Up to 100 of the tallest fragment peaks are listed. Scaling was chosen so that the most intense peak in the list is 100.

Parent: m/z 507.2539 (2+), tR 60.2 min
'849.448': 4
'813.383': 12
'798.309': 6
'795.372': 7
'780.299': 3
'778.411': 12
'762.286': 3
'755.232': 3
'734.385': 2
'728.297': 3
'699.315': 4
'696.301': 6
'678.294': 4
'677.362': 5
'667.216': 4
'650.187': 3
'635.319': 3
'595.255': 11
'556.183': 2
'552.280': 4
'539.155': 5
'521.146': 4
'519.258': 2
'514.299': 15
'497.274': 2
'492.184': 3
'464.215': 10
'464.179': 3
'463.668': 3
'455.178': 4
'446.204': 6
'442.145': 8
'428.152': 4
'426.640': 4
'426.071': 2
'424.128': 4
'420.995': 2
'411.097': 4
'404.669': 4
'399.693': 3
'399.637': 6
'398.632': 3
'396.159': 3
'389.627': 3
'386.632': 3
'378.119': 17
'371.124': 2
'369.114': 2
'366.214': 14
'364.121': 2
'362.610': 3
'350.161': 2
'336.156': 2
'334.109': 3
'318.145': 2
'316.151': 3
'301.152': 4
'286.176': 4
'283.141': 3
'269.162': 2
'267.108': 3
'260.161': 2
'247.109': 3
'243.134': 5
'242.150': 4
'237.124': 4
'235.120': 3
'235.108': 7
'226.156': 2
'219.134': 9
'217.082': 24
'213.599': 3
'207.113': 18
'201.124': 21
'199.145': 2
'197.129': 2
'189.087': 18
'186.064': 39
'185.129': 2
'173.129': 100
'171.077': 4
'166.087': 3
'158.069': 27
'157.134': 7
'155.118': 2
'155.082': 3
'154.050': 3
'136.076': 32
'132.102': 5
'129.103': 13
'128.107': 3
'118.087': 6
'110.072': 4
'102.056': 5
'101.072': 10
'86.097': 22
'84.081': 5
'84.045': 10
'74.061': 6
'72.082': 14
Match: TVGDKYMTV (prob. 65%); or none of these (prob. 35%)
Interpreted peaks: [(72.082, "Imm-V"), (74.061, "a1"), (84.081, "Imm-K-NH3"), (118.087, "y1"), (136.076, "Imm-Y"), (173.129, "a2"), (201.124, "b2"), (219.134, "y2"), (301.152, "int(GDK)"), (396.159, "int(YMT)"), (464.215, "int(GDKY)"), (795.372, "b7"), (813.383, "y7")]
Apparently also in the isolation window: SEVM[+15.9949]GEPHL/2 at m/z 507.73, with y1 132.102, b2 217.082, y2 269.162, b3 316.151, y3 366.214, y5 552.280, y6 699.315

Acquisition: Sample: Homo sapiens. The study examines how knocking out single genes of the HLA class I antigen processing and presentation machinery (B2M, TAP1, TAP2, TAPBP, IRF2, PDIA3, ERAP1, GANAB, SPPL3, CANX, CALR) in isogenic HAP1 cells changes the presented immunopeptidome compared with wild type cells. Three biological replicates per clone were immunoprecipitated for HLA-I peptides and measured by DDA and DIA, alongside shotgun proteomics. Experimental condition: strain: HAP1; material: cultured cells; extract: HLA class I immunopeptides (W6/32 immunoprecipitation). Undigested sample; no protease applied. The fragmentation method was HCD, and the measurements were made on Q Exactive HF.